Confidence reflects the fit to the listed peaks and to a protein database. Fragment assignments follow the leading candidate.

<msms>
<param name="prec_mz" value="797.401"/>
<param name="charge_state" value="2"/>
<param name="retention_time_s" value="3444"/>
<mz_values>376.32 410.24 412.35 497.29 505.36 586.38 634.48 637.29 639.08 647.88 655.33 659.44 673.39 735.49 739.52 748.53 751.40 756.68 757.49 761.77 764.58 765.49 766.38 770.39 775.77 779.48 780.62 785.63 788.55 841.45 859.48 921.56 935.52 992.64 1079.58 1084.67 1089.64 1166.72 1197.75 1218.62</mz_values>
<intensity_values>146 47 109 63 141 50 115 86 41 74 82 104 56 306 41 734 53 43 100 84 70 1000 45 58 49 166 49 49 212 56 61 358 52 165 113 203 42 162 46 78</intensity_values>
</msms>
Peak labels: 376.32 (y1); 505.36 (y2); 634.48 (y3); 735.49 (y4); 921.56 (y5); 992.64 (y6); 1079.58 (y7); 1166.72 (y8); 647.88 (y9^2); 673.39 (b7); 859.48 (b8); 1089.64 (b10); 1218.62 (b11); 410.24 (b4-H2O); 497.29 (b5-H2O); 655.33 (b7-H2O); 841.45 (b8-H2O); 788.55 (prec-H2O^2)
Leading candidate: EGLQSSAWTEEK[+229.1629]
Match confidence: 99%
Other candidates: -
Mods: a TMT 6/10/11-plex tag on K12 | Formula: C66[13C]4H109N16[15N]O25 | Backbone bonds with an ion: 9 of 11 | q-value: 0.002 | Organism: Homo sapiens

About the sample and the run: Organism: Homo sapiens. Conditions of this sample: run type: fraction series; strain: Jurkat; material: cells; health: T-cell acute lymphoblastic leukemia cell line; time: 4 hours; tmt channels: vehicle (DMSO) x3, ALV1 1 µM, ALV2 1 µM; fraction: 14. Digestion of the proteins employed trypsin. Setup: Orbitrap Fusion Lumos, CID. The fragment scans are low resolution (about ±0.5 m/z).